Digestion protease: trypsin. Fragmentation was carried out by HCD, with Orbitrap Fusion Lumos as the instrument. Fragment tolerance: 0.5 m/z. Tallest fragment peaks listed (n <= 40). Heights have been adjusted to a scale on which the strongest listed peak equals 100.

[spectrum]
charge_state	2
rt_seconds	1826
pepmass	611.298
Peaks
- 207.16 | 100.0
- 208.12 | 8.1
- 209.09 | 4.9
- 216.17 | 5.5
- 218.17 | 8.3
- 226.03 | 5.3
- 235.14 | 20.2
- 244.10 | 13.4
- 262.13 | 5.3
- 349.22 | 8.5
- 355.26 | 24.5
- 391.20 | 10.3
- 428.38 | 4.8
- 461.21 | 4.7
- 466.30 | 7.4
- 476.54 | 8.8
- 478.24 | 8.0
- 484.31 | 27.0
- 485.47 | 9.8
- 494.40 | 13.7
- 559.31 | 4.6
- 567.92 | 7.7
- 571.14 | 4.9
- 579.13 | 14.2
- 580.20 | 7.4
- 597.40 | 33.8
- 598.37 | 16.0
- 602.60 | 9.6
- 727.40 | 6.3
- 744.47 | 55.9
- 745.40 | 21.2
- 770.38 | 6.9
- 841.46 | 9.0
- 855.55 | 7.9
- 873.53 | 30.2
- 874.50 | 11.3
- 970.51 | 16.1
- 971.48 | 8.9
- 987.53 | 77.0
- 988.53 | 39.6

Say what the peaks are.
218.17 (y2), 355.26 (y3), 484.31 (y4), 597.40 (y5), 744.47 (y6), 873.53 (y7), 987.53 (y8), 494.40 (y8++), 567.92 (y9++), 235.14 (b2), 349.22 (b3), 478.24 (b4), 466.30 (y4-H2O), 727.40 (y6-NH3), 855.55 (y7-H2O), 428.38 (y7-H2O++), 970.51 (y8-NH3), 461.21 (b4-NH3), 207.16 (a2), 602.60 (precursor-H2O++), 485.47 (y4 13C), 598.37 (y5 13C), 745.40 (y6 13C), 874.50 (y7 13C), 971.48 (y8-NH3 13C), 988.53 (y8 13C)

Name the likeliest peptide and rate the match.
{"SFNEFIEHAK": "99%"}

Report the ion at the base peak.
For m/z 207.16, the assignment is a2: the first 2 residues (SF), charge 1+, minus CO.

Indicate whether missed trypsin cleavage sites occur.
Zero.

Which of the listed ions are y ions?
y2, y3, y4, y5, y6, y7, y8 and y9.